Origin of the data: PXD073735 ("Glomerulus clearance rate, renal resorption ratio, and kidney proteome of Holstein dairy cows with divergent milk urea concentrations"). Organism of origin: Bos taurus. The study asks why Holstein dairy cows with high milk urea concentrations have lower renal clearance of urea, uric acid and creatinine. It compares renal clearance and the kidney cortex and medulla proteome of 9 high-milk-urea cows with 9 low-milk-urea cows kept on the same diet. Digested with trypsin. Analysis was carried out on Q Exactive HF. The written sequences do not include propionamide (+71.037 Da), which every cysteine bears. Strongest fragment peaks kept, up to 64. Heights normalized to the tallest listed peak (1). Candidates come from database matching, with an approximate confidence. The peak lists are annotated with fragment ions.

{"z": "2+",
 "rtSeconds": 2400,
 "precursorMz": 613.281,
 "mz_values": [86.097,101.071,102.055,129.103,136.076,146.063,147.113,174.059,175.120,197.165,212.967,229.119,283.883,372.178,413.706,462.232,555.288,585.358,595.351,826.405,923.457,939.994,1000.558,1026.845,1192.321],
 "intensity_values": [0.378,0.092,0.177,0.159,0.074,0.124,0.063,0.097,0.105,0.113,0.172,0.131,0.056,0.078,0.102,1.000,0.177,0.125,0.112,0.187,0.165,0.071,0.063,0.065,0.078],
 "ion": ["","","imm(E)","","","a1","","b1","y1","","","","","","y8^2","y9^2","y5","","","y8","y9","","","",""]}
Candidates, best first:
1. (ac)-MEPPSSPGPER, very high, 99%
Elemental formula: C51H80N14O19S
Calculated monoisotopic mass: 1224.5445 Da
Share of listed intensity explained: 54%
Backbone bonds with an ion: 5 of 10
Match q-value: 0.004
Source protein: Lipid droplet-regulating VLDL assembly factor AUP1 (AUP1, Q3ZC65)
Location: 1-11
Species: Bos taurus
Stretches of unproven order: P4-S6, P7-E10